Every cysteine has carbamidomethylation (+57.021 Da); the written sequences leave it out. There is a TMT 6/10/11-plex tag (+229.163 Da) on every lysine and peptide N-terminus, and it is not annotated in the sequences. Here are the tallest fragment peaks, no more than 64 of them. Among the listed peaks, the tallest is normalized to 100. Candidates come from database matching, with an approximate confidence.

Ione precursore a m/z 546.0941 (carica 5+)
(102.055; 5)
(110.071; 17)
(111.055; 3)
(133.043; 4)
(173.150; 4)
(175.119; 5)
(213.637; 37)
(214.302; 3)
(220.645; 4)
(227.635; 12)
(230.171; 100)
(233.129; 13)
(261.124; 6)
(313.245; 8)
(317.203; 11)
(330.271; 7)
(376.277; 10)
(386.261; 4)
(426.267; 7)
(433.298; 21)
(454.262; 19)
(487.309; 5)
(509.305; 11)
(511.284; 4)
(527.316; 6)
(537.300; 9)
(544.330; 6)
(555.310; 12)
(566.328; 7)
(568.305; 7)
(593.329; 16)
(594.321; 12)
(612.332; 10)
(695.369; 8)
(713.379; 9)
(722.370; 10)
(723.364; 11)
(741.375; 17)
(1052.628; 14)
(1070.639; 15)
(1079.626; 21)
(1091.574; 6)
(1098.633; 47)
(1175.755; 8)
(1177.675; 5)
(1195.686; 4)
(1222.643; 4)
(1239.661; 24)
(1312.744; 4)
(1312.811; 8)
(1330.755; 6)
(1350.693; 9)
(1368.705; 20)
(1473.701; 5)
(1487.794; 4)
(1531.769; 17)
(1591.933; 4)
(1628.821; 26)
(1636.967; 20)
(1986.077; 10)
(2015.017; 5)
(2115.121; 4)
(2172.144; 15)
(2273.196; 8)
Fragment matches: 376.277 = y(1) +K; 433.298 = y(2) +G; 593.329 = y(3) +C; 722.370 = y(4) +E; 1079.626 = y(5) +K; 1239.661 = y(6) +C; 1368.705 = y(7) +E; 1531.769 = y(8) +Y; 1628.821 = y(9) +P; 1986.077 = y(10) +K; 2115.121 = y(11) +E; 2172.144 = y(12) +G; 2273.196 = y(13) +T; 317.203 = b(1) +S; 454.262 = b(2) +H; 227.635 = b(2)²⁺; 555.310 = b(3) +T; 612.332 = b(4) +G; 741.375 = b(5) +E; 1098.633 = b(6) +K; 1195.686 = b(7) +P; 1487.794 = b(9) +YE; 1222.643 = y(6)-NH3; 1350.693 = y(7)-H2O; 537.300 = b(3)-H2O; 594.321 = b(4)-H2O; 723.364 = b(5)-H2O; 1177.675 = b(7)-H2O; 426.267 = a(2); 527.316 = a(3); 713.379 = a(5); 1070.639 = a(6); 233.129 = internal PY-CO; 261.124 = internal PY; 487.309 = internal EK; 544.330 = internal GEK; 102.055 = E immonium; 110.071 = H immonium; 133.043 = C(cam) immonium; 230.171 = cleaved tag
Ranking:
#1 SHTGEKPYECKECGK [confident, 99%]
Mods: only the fixed ones
Molecular formula: C106[13C]16H196N26[15N]4O35S2
Monoisotopic mass: 2725.4339 Da
Precursor mass error: +0.1 ppm
Intensity explained: 75%
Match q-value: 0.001
Order not shown by the fragments: none

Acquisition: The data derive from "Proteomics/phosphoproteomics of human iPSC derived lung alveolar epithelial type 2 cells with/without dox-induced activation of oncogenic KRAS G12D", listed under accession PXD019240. Origin (species): Homo sapiens. Proteolysis was carried out with trypsin. MS/MS acquired on Q Exactive HF-X. Charge deconvolution was applied to those fragments whose charge was readable.